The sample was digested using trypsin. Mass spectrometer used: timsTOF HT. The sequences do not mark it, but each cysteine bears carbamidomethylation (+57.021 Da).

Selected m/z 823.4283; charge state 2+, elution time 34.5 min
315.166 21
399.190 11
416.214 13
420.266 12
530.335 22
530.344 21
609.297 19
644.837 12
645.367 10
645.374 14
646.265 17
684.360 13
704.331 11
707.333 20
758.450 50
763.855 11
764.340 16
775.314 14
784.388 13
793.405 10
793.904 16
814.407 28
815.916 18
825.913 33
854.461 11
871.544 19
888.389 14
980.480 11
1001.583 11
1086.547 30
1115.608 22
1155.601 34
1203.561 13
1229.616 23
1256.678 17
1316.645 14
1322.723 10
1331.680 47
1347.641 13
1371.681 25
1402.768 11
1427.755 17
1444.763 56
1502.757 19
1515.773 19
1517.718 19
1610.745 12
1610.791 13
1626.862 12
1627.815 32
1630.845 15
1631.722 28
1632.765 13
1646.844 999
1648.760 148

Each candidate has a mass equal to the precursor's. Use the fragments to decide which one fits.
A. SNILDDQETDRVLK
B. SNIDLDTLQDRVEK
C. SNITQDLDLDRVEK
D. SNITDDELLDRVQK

Final answer: D, SNITDDELLDRVQK.

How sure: high
Peak identities: 315.166 b3, 399.190 b4-NH3, 416.214 b4, 530.344 y4, 645.367 y5, 646.265 b6, 758.450 y6, 775.314 b7, 814.407 prec-H2O^2, 871.544 y7, 888.389 b8, 1115.608 y9, 1331.680 y11, 1371.681 b12, 1427.755 y12-NH3, 1444.763 y12